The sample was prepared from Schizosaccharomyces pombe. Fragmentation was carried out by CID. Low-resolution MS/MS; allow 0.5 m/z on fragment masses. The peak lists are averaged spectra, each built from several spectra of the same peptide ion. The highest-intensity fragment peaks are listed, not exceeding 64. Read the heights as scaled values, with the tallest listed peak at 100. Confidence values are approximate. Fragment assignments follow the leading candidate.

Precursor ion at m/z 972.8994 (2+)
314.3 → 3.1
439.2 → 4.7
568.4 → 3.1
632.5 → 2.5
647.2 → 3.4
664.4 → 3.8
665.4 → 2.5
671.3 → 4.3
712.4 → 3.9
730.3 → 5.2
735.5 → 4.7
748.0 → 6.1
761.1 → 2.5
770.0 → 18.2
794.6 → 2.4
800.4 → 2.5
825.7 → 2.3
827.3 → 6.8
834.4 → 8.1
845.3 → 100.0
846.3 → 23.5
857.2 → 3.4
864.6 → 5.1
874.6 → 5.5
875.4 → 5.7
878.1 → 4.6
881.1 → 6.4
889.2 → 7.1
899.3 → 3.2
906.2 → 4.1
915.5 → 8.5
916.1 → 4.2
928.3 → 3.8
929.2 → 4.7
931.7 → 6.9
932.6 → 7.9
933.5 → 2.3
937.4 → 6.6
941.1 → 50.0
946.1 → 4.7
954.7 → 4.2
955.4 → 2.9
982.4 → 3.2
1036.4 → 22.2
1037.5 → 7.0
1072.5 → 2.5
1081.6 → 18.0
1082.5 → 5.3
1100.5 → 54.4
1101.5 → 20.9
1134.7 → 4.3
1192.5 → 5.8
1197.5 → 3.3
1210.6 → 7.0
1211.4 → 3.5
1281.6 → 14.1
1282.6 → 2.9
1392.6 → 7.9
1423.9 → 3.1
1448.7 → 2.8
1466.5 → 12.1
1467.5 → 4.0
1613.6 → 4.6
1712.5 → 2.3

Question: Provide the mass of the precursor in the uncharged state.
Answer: The value is 1943.784 Da, the product of (m/z − 1.00728) and 2.

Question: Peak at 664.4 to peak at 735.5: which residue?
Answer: A gap of 71.1 fits alanine (A), residue mass 71.0.

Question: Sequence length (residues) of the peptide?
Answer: Residues: 18.

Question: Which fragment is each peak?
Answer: 845.3 y8; 982.4 y9; 1081.6 y10; 1210.6 y11; 1281.6 y12; 1466.5 y14; 1613.6 y15; 937.4 y17²⁺; 664.4 b6; 735.5 b7; 1100.5 b10; 1197.5 b11; 770.0 b14²⁺; 834.4 b15²⁺; 730.3 y7-H2O; 827.3 y8-H2O; 1192.5 y11-H2O; 1392.6 y13-NH3; 1448.7 y14-H2O; 314.3 b3-H2O; 647.2 b6-NH3; 1072.5 a10; 1101.5 b10 M+1; 1211.4 y11 M+1; 1282.6 y12 M+1; 1467.5 y14 M+1

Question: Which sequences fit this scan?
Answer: APYM[+15.9949]GQAEVHPPEDESGD (prob. 99%)

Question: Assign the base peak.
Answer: That peak, m/z 845.3, is y8: the last 8 residues (PPEDESGD), charge 1+.

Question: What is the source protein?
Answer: Clathrin light chain (clc1, Q9USP6), residues 88 to 105.